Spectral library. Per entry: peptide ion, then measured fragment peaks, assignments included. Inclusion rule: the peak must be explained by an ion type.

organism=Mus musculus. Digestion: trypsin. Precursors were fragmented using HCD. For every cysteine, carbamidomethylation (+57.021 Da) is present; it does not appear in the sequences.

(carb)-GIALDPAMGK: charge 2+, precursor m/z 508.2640
101.035,0.02 b1
104.053,0.02 imm(M)
129.102,0.62 y1-H2O
130.086,0.06 y1-NH3
141.102,0.03 PA-CO internal
147.113,0.10 y1
157.134,0.14 IA-CO internal
169.097,0.14 PA internal
185.129,0.08 IA internal
186.124,0.23 a2
187.107,0.02 y2-NH3
201.123,0.06 LD-CO internal
204.135,0.23 y2
214.119,0.78 b2
229.119,0.05 LD internal
284.124,0.13 DPA internal
285.156,0.28 b3
300.137,0.07 PAM internal
300.156,0.05 ALD internal
335.175,0.25 y3
357.158,0.02 PAMG internal
397.208,0.05 ALDP internal
406.211,0.07 y4
415.165,0.03 DPAM internal
503.264,1.00 y5
618.293,0.20 y6
731.375,0.20 y7
802.412,0.31 y8
Probability correct: 0.85